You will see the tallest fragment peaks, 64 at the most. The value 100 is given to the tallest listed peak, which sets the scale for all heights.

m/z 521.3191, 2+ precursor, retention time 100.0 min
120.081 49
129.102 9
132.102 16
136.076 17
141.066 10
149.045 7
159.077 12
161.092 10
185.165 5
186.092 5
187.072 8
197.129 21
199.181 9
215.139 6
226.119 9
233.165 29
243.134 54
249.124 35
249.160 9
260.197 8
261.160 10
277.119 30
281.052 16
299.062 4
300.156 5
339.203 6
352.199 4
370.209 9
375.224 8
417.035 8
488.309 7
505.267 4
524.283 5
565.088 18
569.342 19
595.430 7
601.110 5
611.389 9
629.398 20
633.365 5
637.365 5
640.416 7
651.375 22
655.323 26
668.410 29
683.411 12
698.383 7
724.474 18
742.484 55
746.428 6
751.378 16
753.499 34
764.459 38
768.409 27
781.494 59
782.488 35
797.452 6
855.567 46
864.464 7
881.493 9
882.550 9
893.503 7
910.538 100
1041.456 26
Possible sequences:
  GEILRVIEI [99%]
Share of listed intensity explained: 44% | Backbone bonds with an ion: 7 of 8 | Protein: WD repeat-containing protein 7 (WDR7, Q9Y4E6) | Residues: 1304-1312
Explained peaks: 132.102: y1 | 159.077: a2 | 187.072: b2 | 243.134: y2-H2O | 300.156: b3 | 569.342: b5 | 611.389: y5-H2O | 629.398: y5 | 640.416: a6 | 668.410: b6 | 724.474: y6-H2O | 742.484: y6 | 753.499: a7 | 781.494: b7 | 855.567: y7 | 893.503: b8-NH3 | 910.538: b8
Apparently also in the isolation window: FEIYLDKI (2+), giving 260.197: y2 | 277.119: b2 | 375.224: y3 | 488.309: y4 | 651.375: y5 | 764.459: y6

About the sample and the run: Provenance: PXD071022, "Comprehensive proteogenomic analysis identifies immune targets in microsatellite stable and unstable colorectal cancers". The analysed material came from Homo sapiens. Conditions of this sample: material: primary tumor tissue (large intestine); clinical group: mucinous adenocarcinoma; extract: HLA class I peptides (W6/32 immunoprecipitation). Sample preparation did not include digestion with a protease. Data acquired on Orbitrap Ascend.